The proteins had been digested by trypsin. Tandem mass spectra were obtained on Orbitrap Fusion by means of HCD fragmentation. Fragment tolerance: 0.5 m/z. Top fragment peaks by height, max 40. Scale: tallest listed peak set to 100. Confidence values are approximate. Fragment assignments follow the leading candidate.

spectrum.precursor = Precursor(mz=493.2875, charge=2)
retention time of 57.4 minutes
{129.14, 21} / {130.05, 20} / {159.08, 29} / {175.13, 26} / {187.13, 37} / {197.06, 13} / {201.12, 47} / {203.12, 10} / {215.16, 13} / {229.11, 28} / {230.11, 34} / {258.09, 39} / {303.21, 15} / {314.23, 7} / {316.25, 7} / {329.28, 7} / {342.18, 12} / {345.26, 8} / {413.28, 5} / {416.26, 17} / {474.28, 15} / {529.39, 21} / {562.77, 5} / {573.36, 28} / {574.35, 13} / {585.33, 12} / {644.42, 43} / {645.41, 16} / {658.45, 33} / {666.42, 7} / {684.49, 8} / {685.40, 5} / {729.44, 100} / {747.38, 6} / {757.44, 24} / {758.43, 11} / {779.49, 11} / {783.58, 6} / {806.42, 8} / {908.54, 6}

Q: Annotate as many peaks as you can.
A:
  175.13 y1
  345.26 y3
  474.28 y4
  573.36 y5
  644.42 y6
  757.44 y7
  229.11 b2
  342.18 b3
  413.28 b4
  201.12 a2
  314.23 a3
  783.58 a8
  574.35 y5+i
  645.41 y6+i
  758.43 y7+i

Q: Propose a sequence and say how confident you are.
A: DLLAVEAVR, 99%

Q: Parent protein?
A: Rho guanine nucleotide exchange factor 40 (ARHGEF40, Q8TER5), residues 1252 to 1260.

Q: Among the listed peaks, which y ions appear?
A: y1, y3, y4, y5, y6 and y7.